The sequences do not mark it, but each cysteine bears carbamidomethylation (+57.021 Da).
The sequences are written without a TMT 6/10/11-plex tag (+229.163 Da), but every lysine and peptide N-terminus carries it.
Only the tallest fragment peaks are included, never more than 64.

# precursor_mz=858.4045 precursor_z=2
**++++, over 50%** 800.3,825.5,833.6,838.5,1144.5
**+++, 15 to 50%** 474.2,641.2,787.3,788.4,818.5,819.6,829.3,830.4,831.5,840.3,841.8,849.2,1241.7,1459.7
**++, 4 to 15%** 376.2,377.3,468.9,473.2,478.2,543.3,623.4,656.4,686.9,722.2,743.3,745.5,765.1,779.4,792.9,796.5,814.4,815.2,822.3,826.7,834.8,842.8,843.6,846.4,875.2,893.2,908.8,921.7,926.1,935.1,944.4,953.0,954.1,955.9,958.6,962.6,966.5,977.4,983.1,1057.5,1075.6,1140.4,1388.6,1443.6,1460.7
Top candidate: FTYFSSLS[Phospho]PMAR (prob. 85%); or FTYFSS[Phospho]LSPMAR (prob. 10%)
Mods: phosphorylation on S8
Elemental formula: C73[13C]4H116N16[15N]O23PS
Share of listed intensity explained: 29%
Bonds covered: 4 of 11
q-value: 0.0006
Source protein: Uncharacterized protein C1orf198 (C1orf198, Q9H425)
Location: 30-41
Stretches of unproven order: F1-T2, Y3-S5, L7-S8, P9-R12
Fragment matches (top candidate): 377.3 [b1 or y3]; 474.2 [y4]; 478.2 [b2]; 543.3 [y5-H3PO4]; 623.4 [b3-H2O]; 641.2 [y5 or b3]; 656.4 [y6-H3PO4]; 743.3 [y7-H3PO4]; 849.2 [precursor-H2O++]; 875.2 [b5]; 944.4 [b6-H2O]; 962.6 [b6]; 977.4 [y9-H3PO4]; 1140.4 [y10-H3PO4]; 1144.5 [b8-H3PO4]; 1241.7 [b9-H3PO4 or y11-H3PO4]; 1443.6 [b11-H3PO4]

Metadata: Sample: Homo sapiens. Sample details: strain: HEK293T; material: cells; extract: phosphopeptide enrichment (Fe-NTA); fraction: 1. Proteins were proteolysed with trypsin. Setup: Orbitrap Fusion Lumos, CID. Fragments were measured at unit resolution, so match them within 0.5 m/z.